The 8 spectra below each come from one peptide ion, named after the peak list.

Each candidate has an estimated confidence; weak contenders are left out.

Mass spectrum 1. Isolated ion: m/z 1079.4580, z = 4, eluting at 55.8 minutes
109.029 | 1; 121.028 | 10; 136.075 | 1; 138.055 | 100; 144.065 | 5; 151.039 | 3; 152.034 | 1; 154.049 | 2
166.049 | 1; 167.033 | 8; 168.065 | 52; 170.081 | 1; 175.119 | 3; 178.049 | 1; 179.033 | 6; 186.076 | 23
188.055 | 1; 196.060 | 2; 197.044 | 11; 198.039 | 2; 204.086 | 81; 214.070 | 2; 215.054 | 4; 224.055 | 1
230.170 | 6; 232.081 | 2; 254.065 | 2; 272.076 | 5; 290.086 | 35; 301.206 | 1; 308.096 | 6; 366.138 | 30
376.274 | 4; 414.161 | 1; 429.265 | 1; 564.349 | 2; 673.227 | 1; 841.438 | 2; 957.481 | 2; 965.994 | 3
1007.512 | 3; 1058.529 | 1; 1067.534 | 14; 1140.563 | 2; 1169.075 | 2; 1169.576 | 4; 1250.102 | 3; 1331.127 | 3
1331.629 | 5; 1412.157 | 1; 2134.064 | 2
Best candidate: (tmt)-AQTN(HexNAc4Hex5Fuc1NeuGc2)YTC(cam)VAEILYR picked at isotope +1
Conf.: 90%
Fragment matches:
109.029 | 1 [?]; 121.028 | 10 [?]; 136.075 | 1 [imm Y]; 138.055 | 100 [oxonium HexNAc fragment]; 144.065 | 5 [oxonium HexNAc fragment]; 151.039 | 3 [?]; 152.034 | 1 [?]; 154.049 | 2 [?]
166.049 | 1 [?]; 167.033 | 8 [?]; 168.065 | 52 [oxonium HexNAc-2H2O]; 170.081 | 1 [?]; 175.119 | 3 [y1]; 178.049 | 1 [?]; 179.033 | 6 [?]; 186.076 | 23 [oxonium HexNAc-H2O]
188.055 | 1 [?]; 196.060 | 2 [?]; 197.044 | 11 [?]; 198.039 | 2 [?]; 204.086 | 81 [oxonium HexNAc]; 214.070 | 2 [?]; 215.054 | 4 [?]; 224.055 | 1 [?]
230.170 | 6 [whole tag]; 232.081 | 2 [?]; 254.065 | 2 [?]; 272.076 | 5 [?]; 290.086 | 35 [oxonium NeuGc-H2O]; 301.206 | 1 [b1]; 308.096 | 6 [oxonium NeuGc]; 366.138 | 30 [oxonium HexHexNAc]
376.274 | 4 [?]; 414.161 | 1 [?]; 429.265 | 1 [b2]; 564.349 | 2 [y4]; 673.227 | 1 [?]; 841.438 | 2 [?]; 957.481 | 2 [?]; 965.994 | 3 [Y0 2+]
1007.512 | 3 [?]; 1058.529 | 1 [?]; 1067.534 | 14 [Y1 2+]; 1140.563 | 2 [Y1+Fuc 2+]; 1169.075 | 2 [Y2 2+]; 1169.576 | 4 [Y2 2+ M+1]; 1250.102 | 3 [Y3 2+]; 1331.127 | 3 [Y4 2+]
1331.629 | 5 [Y4 2+ M+1]; 1412.157 | 1 [Y5 2+]; 2134.064 | 2 [Y1]

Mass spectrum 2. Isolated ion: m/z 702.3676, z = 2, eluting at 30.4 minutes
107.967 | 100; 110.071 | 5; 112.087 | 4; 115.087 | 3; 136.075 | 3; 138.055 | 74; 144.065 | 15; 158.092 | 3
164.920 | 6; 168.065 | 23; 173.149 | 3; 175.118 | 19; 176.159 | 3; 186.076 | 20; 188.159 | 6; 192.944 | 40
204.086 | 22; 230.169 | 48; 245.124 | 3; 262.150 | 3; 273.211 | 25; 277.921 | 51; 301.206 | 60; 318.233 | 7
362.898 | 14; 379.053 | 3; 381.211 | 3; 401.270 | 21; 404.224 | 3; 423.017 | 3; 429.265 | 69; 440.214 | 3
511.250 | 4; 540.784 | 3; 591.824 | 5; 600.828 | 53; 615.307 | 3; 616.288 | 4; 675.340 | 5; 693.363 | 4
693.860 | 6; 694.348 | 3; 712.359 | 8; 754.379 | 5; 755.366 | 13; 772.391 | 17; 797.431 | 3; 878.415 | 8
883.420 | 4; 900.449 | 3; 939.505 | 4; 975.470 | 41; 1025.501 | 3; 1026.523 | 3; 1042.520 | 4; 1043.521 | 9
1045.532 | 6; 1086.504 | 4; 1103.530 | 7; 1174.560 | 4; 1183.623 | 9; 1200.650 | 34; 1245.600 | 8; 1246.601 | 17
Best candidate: (tmt)-AQPPSSAASR plus O-linked sugar of composition HexNAc1 (+203.079 Da), site not determined
Conf.: 90%
Fragment matches:
107.967 | 100 [?]; 110.071 | 5 [?]; 112.087 | 4 [imm R-NH3]; 115.087 | 3 [?]; 136.075 | 3 [?]; 138.055 | 74 [oxonium HexNAc fragment]; 144.065 | 15 [oxonium HexNAc fragment]; 158.092 | 3 [y1-NH3]
164.920 | 6 [?]; 168.065 | 23 [oxonium HexNAc-2H2O]; 173.149 | 3 [?]; 175.118 | 19 [y1]; 176.159 | 3 [?]; 186.076 | 20 [oxonium HexNAc-H2O]; 188.159 | 6 [?]; 192.944 | 40 [?]
204.086 | 22 [oxonium HexNAc]; 230.169 | 48 [whole tag]; 245.124 | 3 [y2-NH3]; 262.150 | 3 [y2]; 273.211 | 25 [a1]; 277.921 | 51 [?]; 301.206 | 60 [b1]; 318.233 | 7 [?]
362.898 | 14 [?]; 379.053 | 3 [?]; 381.211 | 3 [?]; 401.270 | 21 [a2]; 404.224 | 3 [y4]; 423.017 | 3 [?]; 429.265 | 69 [b2]; 440.214 | 3 [PPSSA internal]
511.250 | 4 [PPSSAA internal]; 540.784 | 3 [?]; 591.824 | 5 [?]; 600.828 | 53 [Y0 2+]; 615.307 | 3 [?]; 616.288 | 4 [?]; 675.340 | 5 [y7]; 693.363 | 4 [?]
693.860 | 6 [?]; 694.348 | 3 [?]; 712.359 | 8 [?]; 754.379 | 5 [y8-H2O]; 755.366 | 13 [y8-NH3]; 772.391 | 17 [y8]; 797.431 | 3 [b6]; 878.415 | 8 [?]
883.420 | 4 [y9-NH3]; 900.449 | 3 [y9]; 939.505 | 4 [b8]; 975.470 | 41 [?]; 1025.501 | 3 [?]; 1026.523 | 3 [?]; 1042.520 | 4 [?]; 1043.521 | 9 [?]
1045.532 | 6 [?]; 1086.504 | 4 [?]; 1103.530 | 7 [?]; 1174.560 | 4 [?]; 1183.623 | 9 [?]; 1200.650 | 34 [Y0]; 1245.600 | 8 [?]; 1246.601 | 17 [?]

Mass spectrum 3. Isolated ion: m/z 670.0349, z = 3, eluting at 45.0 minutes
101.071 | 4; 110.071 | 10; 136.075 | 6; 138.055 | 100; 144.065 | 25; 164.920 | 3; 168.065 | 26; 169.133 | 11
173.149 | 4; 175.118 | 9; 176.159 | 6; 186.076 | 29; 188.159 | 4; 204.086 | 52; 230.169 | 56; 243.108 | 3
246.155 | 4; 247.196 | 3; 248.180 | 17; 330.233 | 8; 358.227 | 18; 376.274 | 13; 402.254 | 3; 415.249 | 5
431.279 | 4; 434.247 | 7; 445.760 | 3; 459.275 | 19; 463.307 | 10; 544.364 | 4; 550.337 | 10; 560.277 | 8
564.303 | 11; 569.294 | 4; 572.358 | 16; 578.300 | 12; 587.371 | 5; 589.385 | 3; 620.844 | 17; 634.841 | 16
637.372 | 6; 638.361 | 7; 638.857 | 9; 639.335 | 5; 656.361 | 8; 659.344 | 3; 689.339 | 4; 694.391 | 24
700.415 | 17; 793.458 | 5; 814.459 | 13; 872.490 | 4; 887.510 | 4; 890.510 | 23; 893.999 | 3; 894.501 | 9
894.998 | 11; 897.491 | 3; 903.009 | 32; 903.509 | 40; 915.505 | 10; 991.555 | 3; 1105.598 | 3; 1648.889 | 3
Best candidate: (tmt)-QTLQNTPVGSSSK(tmt) and O-linked sugar of composition HexNAc1 (+203.079 Da), position not fixed by the fragments
Conf.: 90%
Fragment matches:
101.071 | 4 [imm Q]; 110.071 | 10 [?]; 136.075 | 6 [?]; 138.055 | 100 [oxonium HexNAc fragment]; 144.065 | 25 [oxonium HexNAc fragment]; 164.920 | 3 [?]; 168.065 | 26 [oxonium HexNAc-2H2O]; 169.133 | 11 [?]
173.149 | 4 [?]; 175.118 | 9 [?]; 176.159 | 6 [?]; 186.076 | 29 [oxonium HexNAc-H2O]; 188.159 | 4 [?]; 204.086 | 52 [oxonium HexNAc]; 230.169 | 56 [whole tag]; 243.108 | 3 [QN internal]
246.155 | 4 [?]; 247.196 | 3 [?]; 248.180 | 17 [?]; 330.233 | 8 [a1]; 358.227 | 18 [b1]; 376.274 | 13 [y1]; 402.254 | 3 [?]; 415.249 | 5 [?]
431.279 | 4 [a2]; 434.247 | 7 [?]; 445.760 | 3 [y7 2+]; 459.275 | 19 [b2]; 463.307 | 10 [y2]; 544.364 | 4 [a3]; 550.337 | 10 [y3]; 560.277 | 8 [?]
564.303 | 11 [?]; 569.294 | 4 [?]; 572.358 | 16 [b3]; 578.300 | 12 [?]; 587.371 | 5 [?]; 589.385 | 3 [?]; 620.844 | 17 [?]; 634.841 | 16 [?]
637.372 | 6 [y4]; 638.361 | 7 [?]; 638.857 | 9 [?]; 639.335 | 5 [?]; 656.361 | 8 [?]; 659.344 | 3 [?]; 689.339 | 4 [?]; 694.391 | 24 [y5]
700.415 | 17 [b4]; 793.458 | 5 [y6]; 814.459 | 13 [b5]; 872.490 | 4 [?]; 887.510 | 4 [a6]; 890.510 | 23 [y7]; 893.999 | 3 [?]; 894.501 | 9 [?]
894.998 | 11 [?]; 897.491 | 3 [b6-H2O]; 903.009 | 32 [Y0 2+]; 903.509 | 40 [Y0 2+ M+1]; 915.505 | 10 [b6]; 991.555 | 3 [y8]; 1105.598 | 3 [y9]; 1648.889 | 3 [?]

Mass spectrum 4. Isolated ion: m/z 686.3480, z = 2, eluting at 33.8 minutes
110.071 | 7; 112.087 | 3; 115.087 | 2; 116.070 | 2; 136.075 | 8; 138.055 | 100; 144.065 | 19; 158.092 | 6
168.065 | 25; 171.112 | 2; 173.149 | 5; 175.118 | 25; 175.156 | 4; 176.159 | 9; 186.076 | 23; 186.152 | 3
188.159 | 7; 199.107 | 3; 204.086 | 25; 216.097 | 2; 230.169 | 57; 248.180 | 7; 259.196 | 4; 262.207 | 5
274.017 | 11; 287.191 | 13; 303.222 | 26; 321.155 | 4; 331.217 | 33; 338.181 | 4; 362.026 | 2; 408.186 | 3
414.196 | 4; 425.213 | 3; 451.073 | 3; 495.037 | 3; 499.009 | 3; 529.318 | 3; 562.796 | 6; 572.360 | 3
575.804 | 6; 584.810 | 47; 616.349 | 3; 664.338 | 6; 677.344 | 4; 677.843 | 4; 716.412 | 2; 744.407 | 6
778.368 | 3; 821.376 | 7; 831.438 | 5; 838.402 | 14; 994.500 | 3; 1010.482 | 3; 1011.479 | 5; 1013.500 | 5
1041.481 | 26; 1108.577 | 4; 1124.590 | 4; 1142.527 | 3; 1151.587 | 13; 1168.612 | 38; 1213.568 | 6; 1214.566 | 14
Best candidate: (tmt)-TPTSQSYR plus O-linked sugar of composition HexNAc1 (+203.079 Da), site not determined
Conf.: 90%
Fragment matches:
110.071 | 7 [?]; 112.087 | 3 [imm R-NH3]; 115.087 | 2 [?]; 116.070 | 2 [?]; 136.075 | 8 [imm Y]; 138.055 | 100 [oxonium HexNAc fragment]; 144.065 | 19 [oxonium HexNAc fragment]; 158.092 | 6 [y1-NH3]
168.065 | 25 [oxonium HexNAc-2H2O]; 171.112 | 2 [PT-CO internal]; 173.149 | 5 [?]; 175.118 | 25 [y1]; 175.156 | 4 [?]; 176.159 | 9 [?]; 186.076 | 23 [oxonium HexNAc-H2O]; 186.152 | 3 [?]
188.159 | 7 [?]; 199.107 | 3 [PT internal]; 204.086 | 25 [oxonium HexNAc]; 216.097 | 2 [SQ internal]; 230.169 | 57 [whole tag]; 248.180 | 7 [?]; 259.196 | 4 [?]; 262.207 | 5 [?]
274.017 | 11 [?]; 287.191 | 13 [?]; 303.222 | 26 [a1]; 321.155 | 4 [y2-NH3]; 331.217 | 33 [b1]; 338.181 | 4 [y2]; 362.026 | 2 [?]; 408.186 | 3 [y3-NH3]
414.196 | 4 [PTSQ internal]; 425.213 | 3 [y3]; 451.073 | 3 [?]; 495.037 | 3 [?]; 499.009 | 3 [?]; 529.318 | 3 [b3]; 562.796 | 6 [?]; 572.360 | 3 [?]
575.804 | 6 [?]; 584.810 | 47 [Y0 2+]; 616.349 | 3 [b4]; 664.338 | 6 [?]; 677.344 | 4 [?]; 677.843 | 4 [?]; 716.412 | 2 [a5]; 744.407 | 6 [b5]
778.368 | 3 [?]; 821.376 | 7 [y7-NH3]; 831.438 | 5 [b6]; 838.402 | 14 [y7]; 994.500 | 3 [b7]; 1010.482 | 3 [?]; 1011.479 | 5 [?]; 1013.500 | 5 [?]
1041.481 | 26 [?]; 1108.577 | 4 [?]; 1124.590 | 4 [?]; 1142.527 | 3 [?]; 1151.587 | 13 [?]; 1168.612 | 38 [Y0]; 1213.568 | 6 [?]; 1214.566 | 14 [?]

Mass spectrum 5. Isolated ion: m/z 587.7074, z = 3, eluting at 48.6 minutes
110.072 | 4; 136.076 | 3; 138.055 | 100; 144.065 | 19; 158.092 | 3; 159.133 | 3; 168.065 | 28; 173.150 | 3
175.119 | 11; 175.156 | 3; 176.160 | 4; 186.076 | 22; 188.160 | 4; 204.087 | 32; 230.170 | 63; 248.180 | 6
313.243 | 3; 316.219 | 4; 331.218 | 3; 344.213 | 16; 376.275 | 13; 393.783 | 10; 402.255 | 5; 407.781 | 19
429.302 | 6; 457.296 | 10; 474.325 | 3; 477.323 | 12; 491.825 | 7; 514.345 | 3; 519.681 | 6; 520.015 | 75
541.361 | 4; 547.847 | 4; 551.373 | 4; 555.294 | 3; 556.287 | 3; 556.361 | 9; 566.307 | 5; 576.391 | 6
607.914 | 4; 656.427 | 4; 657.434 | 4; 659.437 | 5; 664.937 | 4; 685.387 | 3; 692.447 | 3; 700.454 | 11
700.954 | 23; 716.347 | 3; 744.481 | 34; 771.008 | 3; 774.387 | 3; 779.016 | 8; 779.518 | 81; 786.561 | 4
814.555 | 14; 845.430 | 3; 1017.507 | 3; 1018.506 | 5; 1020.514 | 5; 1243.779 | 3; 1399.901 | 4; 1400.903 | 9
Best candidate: (tmt)-NLK(tmt)PAVT(O-HexNAc1)K(tmt)
Conf.: 90%
Mass error: -0.7 ppm
Fragment matches:
110.072 | 4 [?]; 136.076 | 3 [?]; 138.055 | 100 [oxonium HexNAc fragment]; 144.065 | 19 [oxonium HexNAc fragment]; 158.092 | 3 [?]; 159.133 | 3 [?]; 168.065 | 28 [oxonium HexNAc-2H2O]; 173.150 | 3 [?]
175.119 | 11 [?]; 175.156 | 3 [?]; 176.160 | 4 [?]; 186.076 | 22 [oxonium HexNAc-H2O]; 188.160 | 4 [?]; 204.087 | 32 [oxonium HexNAc]; 230.170 | 63 [whole tag]; 248.180 | 6 [?]
313.243 | 3 [?]; 316.219 | 4 [a1]; 331.218 | 3 [?]; 344.213 | 16 [b1]; 376.275 | 13 [y1]; 393.783 | 10 [?]; 402.255 | 5 [?]; 407.781 | 19 [b3 2+]
429.302 | 6 [a2]; 457.296 | 10 [b2]; 474.325 | 3 [?]; 477.323 | 12 [y2]; 491.825 | 7 [b5 2+]; 514.345 | 3 [?]; 519.681 | 6 [?]; 520.015 | 75 [Y0 3+]
541.361 | 4 [b6 2+]; 547.847 | 4 [?]; 551.373 | 4 [y6 2+]; 555.294 | 3 [?]; 556.287 | 3 [?]; 556.361 | 9 [?]; 566.307 | 5 [?]; 576.391 | 6 [y3]
607.914 | 4 [y7 2+]; 656.427 | 4 [?]; 657.434 | 4 [?]; 659.437 | 5 [?]; 664.937 | 4 [?]; 685.387 | 3 [?]; 692.447 | 3 [?]; 700.454 | 11 [?]
700.954 | 23 [?]; 716.347 | 3 [?]; 744.481 | 34 [y5]; 771.008 | 3 [?]; 774.387 | 3 [?]; 779.016 | 8 [?]; 779.518 | 81 [Y0 2+]; 786.561 | 4 [a3]
814.555 | 14 [b3]; 845.430 | 3 [?]; 1017.507 | 3 [?]; 1018.506 | 5 [?]; 1020.514 | 5 [?]; 1243.779 | 3 [?]; 1399.901 | 4 [?]; 1400.903 | 9 [?]

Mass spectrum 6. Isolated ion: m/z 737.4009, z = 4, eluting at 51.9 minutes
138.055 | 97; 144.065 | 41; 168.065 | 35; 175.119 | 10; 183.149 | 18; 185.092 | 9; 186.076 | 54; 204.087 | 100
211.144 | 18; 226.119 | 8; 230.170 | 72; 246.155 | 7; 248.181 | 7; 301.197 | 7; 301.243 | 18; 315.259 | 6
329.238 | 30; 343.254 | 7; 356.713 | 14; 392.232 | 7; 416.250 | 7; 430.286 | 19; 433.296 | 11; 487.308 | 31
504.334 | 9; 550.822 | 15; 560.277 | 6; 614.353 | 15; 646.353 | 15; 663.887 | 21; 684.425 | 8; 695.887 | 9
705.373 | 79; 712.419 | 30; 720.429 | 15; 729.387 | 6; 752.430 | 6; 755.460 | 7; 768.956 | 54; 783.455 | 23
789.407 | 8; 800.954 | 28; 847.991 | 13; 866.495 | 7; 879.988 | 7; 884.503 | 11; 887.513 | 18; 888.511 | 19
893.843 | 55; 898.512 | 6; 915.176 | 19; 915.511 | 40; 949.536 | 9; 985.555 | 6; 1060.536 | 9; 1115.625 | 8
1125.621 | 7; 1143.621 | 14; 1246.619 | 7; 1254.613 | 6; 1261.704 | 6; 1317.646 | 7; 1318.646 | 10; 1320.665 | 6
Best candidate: (tmt)-VTGPQATTGTPLVTM(ox)RPASQAGK(tmt) with O-linked sugar of composition HexNAc1 (+203.079 Da) (unlocalised)
Conf.: 90%
Fragment matches:
138.055 | 97 [oxonium HexNAc fragment]; 144.065 | 41 [oxonium HexNAc fragment]; 168.065 | 35 [oxonium HexNAc-2H2O]; 175.119 | 10 [?]; 183.149 | 18 [PL-CO internal]; 185.092 | 9 [?]; 186.076 | 54 [oxonium HexNAc-H2O]; 204.087 | 100 [oxonium HexNAc]
211.144 | 18 [PL internal]; 226.119 | 8 [PQ internal]; 230.170 | 72 [whole tag]; 246.155 | 7 [?]; 248.181 | 7 [?]; 301.197 | 7 [?]; 301.243 | 18 [a1]; 315.259 | 6 [?]
329.238 | 30 [b1]; 343.254 | 7 [?]; 356.713 | 14 [?]; 392.232 | 7 [?]; 416.250 | 7 [?]; 430.286 | 19 [b2]; 433.296 | 11 [y2]; 487.308 | 31 [b3]
504.334 | 9 [y3]; 550.822 | 15 [?]; 560.277 | 6 [?]; 614.353 | 15 [y10-CH4SO 2+]; 646.353 | 15 [y10 2+]; 663.887 | 21 [y11-CH4SO 2+]; 684.425 | 8 [a5]; 695.887 | 9 [y11 2+]
705.373 | 79 [?]; 712.419 | 30 [b5]; 720.429 | 15 [y12-CH4SO 2+]; 729.387 | 6 [?]; 752.430 | 6 [y12 2+]; 755.460 | 7 [a6]; 768.956 | 54 [y13-CH4SO 2+]; 783.455 | 23 [b6]
789.407 | 8 [?]; 800.954 | 28 [y13 2+]; 847.991 | 13 [y15-CH4SO 2+]; 866.495 | 7 [b7-H2O]; 879.988 | 7 [y15 2+]; 884.503 | 11 [b7]; 887.513 | 18 [y7]; 888.511 | 19 [y7 M+1]
893.843 | 55 [?]; 898.512 | 6 [?]; 915.176 | 19 [Y0 3+]; 915.511 | 40 [Y0 3+ M+1]; 949.536 | 9 [?]; 985.555 | 6 [b8]; 1060.536 | 9 [?]; 1115.625 | 8 [a10]
1125.621 | 7 [?]; 1143.621 | 14 [b10]; 1246.619 | 7 [?]; 1254.613 | 6 [?]; 1261.704 | 6 [?]; 1317.646 | 7 [?]; 1318.646 | 10 [?]; 1320.665 | 6 [?]

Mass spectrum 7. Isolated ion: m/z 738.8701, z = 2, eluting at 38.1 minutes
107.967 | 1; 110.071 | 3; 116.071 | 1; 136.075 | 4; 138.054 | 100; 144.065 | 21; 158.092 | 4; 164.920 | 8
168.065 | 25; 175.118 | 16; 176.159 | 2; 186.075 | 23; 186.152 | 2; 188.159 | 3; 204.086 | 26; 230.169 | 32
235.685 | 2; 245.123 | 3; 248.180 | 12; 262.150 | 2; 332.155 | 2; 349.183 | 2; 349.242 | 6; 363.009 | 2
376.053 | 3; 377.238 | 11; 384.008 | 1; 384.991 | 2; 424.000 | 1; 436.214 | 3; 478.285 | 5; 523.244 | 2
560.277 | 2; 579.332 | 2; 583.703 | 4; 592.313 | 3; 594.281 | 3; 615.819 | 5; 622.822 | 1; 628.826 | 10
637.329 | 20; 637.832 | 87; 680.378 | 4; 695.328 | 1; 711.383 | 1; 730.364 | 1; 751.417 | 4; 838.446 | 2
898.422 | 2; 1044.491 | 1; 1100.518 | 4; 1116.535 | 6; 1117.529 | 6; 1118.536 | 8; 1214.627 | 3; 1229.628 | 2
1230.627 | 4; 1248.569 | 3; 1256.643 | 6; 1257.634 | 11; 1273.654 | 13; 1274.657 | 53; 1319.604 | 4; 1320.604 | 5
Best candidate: (tmt)-FTTTASSSSR plus O-linked sugar of composition HexNAc1 (+203.079 Da), site not determined
Conf.: 90%
Fragment matches:
107.967 | 1 [?]; 110.071 | 3 [?]; 116.071 | 1 [?]; 136.075 | 4 [?]; 138.054 | 100 [oxonium HexNAc fragment]; 144.065 | 21 [oxonium HexNAc fragment]; 158.092 | 4 [y1-NH3]; 164.920 | 8 [?]
168.065 | 25 [oxonium HexNAc-2H2O]; 175.118 | 16 [y1]; 176.159 | 2 [?]; 186.075 | 23 [oxonium HexNAc-H2O]; 186.152 | 2 [?]; 188.159 | 3 [?]; 204.086 | 26 [oxonium HexNAc]; 230.169 | 32 [whole tag]
235.685 | 2 [?]; 245.123 | 3 [y2-NH3]; 248.180 | 12 [?]; 262.150 | 2 [y2]; 332.155 | 2 [y3-NH3]; 349.183 | 2 [y3]; 349.242 | 6 [a1]; 363.009 | 2 [?]
376.053 | 3 [?]; 377.238 | 11 [b1]; 384.008 | 1 [?]; 384.991 | 2 [?]; 424.000 | 1 [?]; 436.214 | 3 [y4]; 478.285 | 5 [b2]; 523.244 | 2 [y5]
560.277 | 2 [?]; 579.332 | 2 [b3]; 583.703 | 4 [?]; 592.313 | 3 [?]; 594.281 | 3 [y6]; 615.819 | 5 [?]; 622.822 | 1 [?]; 628.826 | 10 [?]
637.329 | 20 [Y0 2+]; 637.832 | 87 [?]; 680.378 | 4 [b4]; 695.328 | 1 [y7]; 711.383 | 1 [?]; 730.364 | 1 [?]; 751.417 | 4 [b5]; 838.446 | 2 [b6]
898.422 | 2 [?]; 1044.491 | 1 [?]; 1100.518 | 4 [?]; 1116.535 | 6 [?]; 1117.529 | 6 [?]; 1118.536 | 8 [?]; 1214.627 | 3 [?]; 1229.628 | 2 [?]
1230.627 | 4 [?]; 1248.569 | 3 [?]; 1256.643 | 6 [?]; 1257.634 | 11 [?]; 1273.654 | 13 [Y0]; 1274.657 | 53 [?]; 1319.604 | 4 [?]; 1320.604 | 5 [?]

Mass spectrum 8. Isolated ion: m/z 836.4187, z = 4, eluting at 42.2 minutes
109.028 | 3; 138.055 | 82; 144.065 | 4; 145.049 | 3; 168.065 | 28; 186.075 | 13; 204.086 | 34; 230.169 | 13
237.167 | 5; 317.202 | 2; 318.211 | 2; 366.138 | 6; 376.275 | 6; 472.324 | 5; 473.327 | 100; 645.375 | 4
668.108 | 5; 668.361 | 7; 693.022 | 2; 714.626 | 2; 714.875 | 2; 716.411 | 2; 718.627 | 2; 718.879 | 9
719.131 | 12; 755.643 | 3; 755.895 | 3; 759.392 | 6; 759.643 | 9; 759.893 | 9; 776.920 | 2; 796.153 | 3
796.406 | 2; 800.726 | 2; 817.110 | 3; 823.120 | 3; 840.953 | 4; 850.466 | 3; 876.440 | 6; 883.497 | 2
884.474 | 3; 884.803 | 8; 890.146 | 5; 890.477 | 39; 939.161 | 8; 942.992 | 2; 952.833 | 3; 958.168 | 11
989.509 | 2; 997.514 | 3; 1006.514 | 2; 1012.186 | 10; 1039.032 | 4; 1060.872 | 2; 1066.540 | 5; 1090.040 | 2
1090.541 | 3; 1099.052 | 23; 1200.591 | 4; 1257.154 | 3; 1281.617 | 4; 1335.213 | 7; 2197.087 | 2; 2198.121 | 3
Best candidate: (tmt)-NRYN(HexNAc2Hex2Fuc1)K(tmt)TNQIC(cam)AGDPK(tmt)
Conf.: 90%
Mass error: -5.5 ppm
Fragment matches:
109.028 | 3 [?]; 138.055 | 82 [oxonium HexNAc fragment]; 144.065 | 4 [oxonium HexNAc fragment]; 145.049 | 3 [?]; 168.065 | 28 [oxonium HexNAc-2H2O]; 186.075 | 13 [oxonium HexNAc-H2O]; 204.086 | 34 [oxonium HexNAc]; 230.169 | 13 [whole tag]
237.167 | 5 [y2 2+]; 317.202 | 2 [?]; 318.211 | 2 [?]; 366.138 | 6 [oxonium HexHexNAc]; 376.275 | 6 [y1]; 472.324 | 5 [?]; 473.327 | 100 [y2]; 645.375 | 4 [y4]
668.108 | 5 [Y1 4+]; 668.361 | 7 [Y1 4+ M+1]; 693.022 | 2 [?]; 714.626 | 2 [?]; 714.875 | 2 [?]; 716.411 | 2 [y5]; 718.627 | 2 [?]; 718.879 | 9 [Y2 4+]
719.131 | 12 [Y2 4+ M+1]; 755.643 | 3 [?]; 755.895 | 3 [?]; 759.392 | 6 [Y3 4+]; 759.643 | 9 [Y3 4+ M+1]; 759.893 | 9 [Y3 4+ M+2]; 776.920 | 2 [?]; 796.153 | 3 [?]
796.406 | 2 [?]; 800.726 | 2 [?]; 817.110 | 3 [?]; 823.120 | 3 [?]; 840.953 | 4 [?]; 850.466 | 3 [?]; 876.440 | 6 [y6]; 883.497 | 2 [?]
884.474 | 3 [?]; 884.803 | 8 [?]; 890.146 | 5 [?]; 890.477 | 39 [Y1 3+]; 939.161 | 8 [Y1+Fuc 3+]; 942.992 | 2 [?]; 952.833 | 3 [?]; 958.168 | 11 [Y2 3+]
989.509 | 2 [?]; 997.514 | 3 [b13 2+]; 1006.514 | 2 [?]; 1012.186 | 10 [Y3 3+]; 1039.032 | 4 [?]; 1060.872 | 2 [?]; 1066.540 | 5 [?]; 1090.040 | 2 [?]
1090.541 | 3 [?]; 1099.052 | 23 [?]; 1200.591 | 4 [?]; 1257.154 | 3 [?]; 1281.617 | 4 [?]; 1335.213 | 7 [Y1 2+]; 2197.087 | 2 [?]; 2198.121 | 3 [?]

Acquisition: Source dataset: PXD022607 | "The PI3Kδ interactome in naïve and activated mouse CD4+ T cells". Organism of origin: Mus musculus. Sample conditions: material: CD4+ T cell blasts; extract: streptavidin affinity purification; mixed: p110δ-AviTag vs control pull-down, unstimulated vs TCR-stimulated. The enzyme used for digestion was trypsin. Run on Q Exactive Plus, fragmented with HCD.